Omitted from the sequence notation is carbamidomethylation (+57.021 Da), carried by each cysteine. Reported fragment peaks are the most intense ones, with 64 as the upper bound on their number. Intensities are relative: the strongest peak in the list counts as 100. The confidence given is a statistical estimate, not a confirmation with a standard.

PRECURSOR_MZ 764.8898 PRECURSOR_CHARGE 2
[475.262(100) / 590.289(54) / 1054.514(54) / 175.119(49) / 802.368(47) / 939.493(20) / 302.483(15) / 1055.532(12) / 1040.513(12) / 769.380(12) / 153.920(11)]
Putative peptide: IGDSVVRPDDAQTR
Reliability: high
Also possible: none
Mods: none; Molecular formula: C62H105N21O24; Theoretical neutral mass: 1527.7641 Da; Precursor mass error: +0.6 ppm; Backbone bonds with an ion: 4 of 13; From protein: Large ribosomal subunit protein uL30 (rpmD, A0A147F4V7); Location: 32-45; Measured neutral mass: 1527.765 Da; Residues whose order the peaks leave open: I1-R7, P8-D9, A11-T13
Marked peaks: 175.119 -> y(1) | 475.262 -> y(4) | 590.289 -> y(5) | 802.368 -> y(7) | 939.493 -> b(9) | 1040.513 -> y(9)-NH3 | 1054.514 -> b(10)

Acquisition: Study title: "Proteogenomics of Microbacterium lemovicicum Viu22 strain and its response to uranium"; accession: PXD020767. Sample: Microbacterium sp. LEw-1055. Conditions of this sample: strain: Viu22. Digestion enzyme: trypsin. Data were collected on Q Exactive HF.